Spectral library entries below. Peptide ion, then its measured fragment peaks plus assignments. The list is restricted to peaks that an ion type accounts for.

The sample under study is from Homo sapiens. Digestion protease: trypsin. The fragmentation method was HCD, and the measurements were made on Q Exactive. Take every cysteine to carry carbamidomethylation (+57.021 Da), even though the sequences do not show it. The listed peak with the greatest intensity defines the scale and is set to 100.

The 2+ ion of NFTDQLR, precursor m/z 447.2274
120.08|58.6 imm. F
175.12|15.6 y1
221.13|5.3 int(FT-CO)
234.12|75.3 a2
245.09|7.4 b2-NH3
249.12|2.8 int(FT)
262.12|10.3 b2
288.20|7.8 y2
345.14|3.0 int(TDQ)
399.24|6.8 y3-NH3
416.26|29.8 y3
514.26|3.4 y4-NH3
531.29|43.0 y4
614.32|5.2 y5-H2O
632.34|100.0 y5
779.40|7.9 y6
Certainty: 0.99

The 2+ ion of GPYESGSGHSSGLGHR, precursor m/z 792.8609
110.07|4.7 imm. H
127.09|28.8 a2
136.08|18.6 imm. Y
155.08|44.5 b2
175.12|42.2 y1
290.15|13.6 a3
300.13|10.9 b3-H2O
312.18|9.2 y2
318.15|33.7 b3
369.20|32.2 y3
390.17|13.1 int(PYE)
419.19|16.6 a4
447.19|28.8 b4
482.28|5.7 y4
526.26|13.7 y11 2+
534.22|12.3 b5
539.31|15.2 y5
560.77|9.9 y12-H2O 2+
569.77|34.2 y12 2+
591.24|4.6 b6
625.28|15.2 y13-H2O 2+
626.34|26.0 y6
634.29|39.8 y13 2+
660.27|5.3 b7-H2O
678.27|8.2 b7
696.34|5.3 y7-NH3
713.37|58.3 y7
715.82|13.2 y14 2+
717.29|4.4 b8-H2O
764.35|21.9 y15 2+
783.86|100.0 p-H2O 2+
844.36|8.4 a9
850.43|32.7 y8
854.34|4.2 b9-H2O
872.35|31.7 b9
907.45|41.8 y9
959.40|9.9 b10
994.48|27.4 y10
1046.42|6.4 b11
1051.51|57.6 y11
1121.52|4.1 y12-NH3
1138.54|91.7 y12
1216.52|15.9 b13
1249.56|7.3 y13-H2O
1267.58|36.0 y13
1273.53|3.9 b14
1410.61|15.8 b15
1430.64|20.4 y14
Certainty: 0.99